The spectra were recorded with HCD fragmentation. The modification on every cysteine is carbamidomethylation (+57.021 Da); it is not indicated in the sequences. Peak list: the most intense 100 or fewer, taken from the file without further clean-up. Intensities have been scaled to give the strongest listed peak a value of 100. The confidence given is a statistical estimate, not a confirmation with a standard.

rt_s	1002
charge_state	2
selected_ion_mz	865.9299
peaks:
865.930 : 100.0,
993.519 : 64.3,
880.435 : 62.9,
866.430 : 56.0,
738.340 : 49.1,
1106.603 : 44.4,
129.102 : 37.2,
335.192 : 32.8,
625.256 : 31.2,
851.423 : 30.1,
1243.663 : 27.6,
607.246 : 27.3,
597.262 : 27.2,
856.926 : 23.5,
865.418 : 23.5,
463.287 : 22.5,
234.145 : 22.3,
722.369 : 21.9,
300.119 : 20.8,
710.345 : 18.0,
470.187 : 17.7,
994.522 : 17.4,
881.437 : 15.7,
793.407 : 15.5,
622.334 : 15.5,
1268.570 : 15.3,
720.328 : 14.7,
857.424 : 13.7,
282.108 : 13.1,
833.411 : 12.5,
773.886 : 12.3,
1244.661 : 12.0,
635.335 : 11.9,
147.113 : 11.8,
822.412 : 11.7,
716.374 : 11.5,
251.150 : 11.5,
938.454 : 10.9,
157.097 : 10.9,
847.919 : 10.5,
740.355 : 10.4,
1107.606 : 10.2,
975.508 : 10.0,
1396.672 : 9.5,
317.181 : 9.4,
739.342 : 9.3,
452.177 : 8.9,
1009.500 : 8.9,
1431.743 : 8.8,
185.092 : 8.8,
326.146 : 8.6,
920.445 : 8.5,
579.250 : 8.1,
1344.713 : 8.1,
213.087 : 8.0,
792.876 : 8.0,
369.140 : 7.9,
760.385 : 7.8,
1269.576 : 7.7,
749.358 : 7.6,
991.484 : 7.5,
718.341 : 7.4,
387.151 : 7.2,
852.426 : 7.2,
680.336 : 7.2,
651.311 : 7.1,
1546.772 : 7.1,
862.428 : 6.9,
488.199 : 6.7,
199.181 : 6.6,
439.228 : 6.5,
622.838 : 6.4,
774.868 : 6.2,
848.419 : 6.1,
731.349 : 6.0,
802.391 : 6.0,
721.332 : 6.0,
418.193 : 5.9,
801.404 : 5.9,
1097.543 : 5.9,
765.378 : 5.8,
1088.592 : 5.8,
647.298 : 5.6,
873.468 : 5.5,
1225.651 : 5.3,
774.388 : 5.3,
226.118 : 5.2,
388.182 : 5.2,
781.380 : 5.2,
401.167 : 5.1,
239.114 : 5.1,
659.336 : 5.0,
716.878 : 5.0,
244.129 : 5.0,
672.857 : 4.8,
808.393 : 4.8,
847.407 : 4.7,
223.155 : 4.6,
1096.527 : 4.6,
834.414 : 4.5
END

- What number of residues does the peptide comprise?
  17 residues in total.

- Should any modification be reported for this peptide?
  No modification to report.

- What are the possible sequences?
  SPDSTHLLSASGDKTSK
How sure: secure

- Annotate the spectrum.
  129.10 [y1-H2O], 147.11 [y1], 157.10 [a2], 185.09 [b2], 213.09 [int(PD)], 223.16 [int(HL-CO)], 234.15 [y2], 239.11 [int(TH)], 244.13 [int(DK)], 251.15 [int(HL)], 282.11 [b3-H2O], 300.12 [b3], 317.18 [y3-H2O], 326.15 [int(STH)], 335.19 [y3], 369.14 [b4-H2O], 387.15 [b4], 388.18 [int(SGDK)], 401.17 [int(PDST)], 439.23 [int(STHL)], 463.29 [y4], 470.19 [b5-H2O], 488.20 [b5], 597.26 [a6], 607.25 [b6-H2O], 622.33 [y12^2], 622.84 [y12^2 M+1], 625.26 [b6], 635.34 [y6], 651.31 [int(PDSTHL)], 672.86 [y13^2], 710.35 [a7], 716.37 [y14^2], 716.88 [y14^2 M+1], 720.33 [b7-H2O], 721.33 [b7-H2O M+1], 722.37 [y7], 738.34 [b7], 739.34 [b7 M+1], 740.36 [b15-H2O^2], 749.36 [b15^2], 765.38 [y15-NH3^2], 773.89 [y15^2], 774.39 [y15^2 M+1], 792.88 [b16^2], 793.41 [y8], 822.41 [y16^2], 833.41 [b8-H2O], 834.41 [b8-H2O M+1], 851.42 [b8], 852.43 [b8 M+1], 856.93 [precursor-H2O^2], 857.42 [precursor-H2O^2 M+1], 862.43 [y9-H2O], 865.93 [precursor^2], 866.43 [precursor^2 M+1], 880.44 [y9], 881.44 [y9 M+1], 920.45 [b9-H2O], 938.45 [b9], 975.51 [y10-H2O], 991.48 [b10-H2O], 993.52 [y10], 994.52 [y10 M+1], 1009.50 [b10], 1088.59 [y11-H2O], 1096.53 [b11], 1106.60 [y11], 1107.61 [y11 M+1], 1225.65 [y12-H2O], 1243.66 [y12], 1244.66 [y12 M+1], 1268.57 [b13], 1269.58 [b13 M+1], 1344.71 [y13], 1396.67 [b14], 1431.74 [y14], 1546.77 [y15]

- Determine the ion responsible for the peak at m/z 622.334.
  m/z 622.334: y12^2, the last 12 residues (HLLSASGDKTSK), charge 2+.

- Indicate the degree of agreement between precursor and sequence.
  The m/z calculates to 865.9314, so the error is -1.7 ppm.

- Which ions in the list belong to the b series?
  b2, b3, b4, b5, b6, b7, b8, b9, b10, b11, b13, b14, b15 and b16.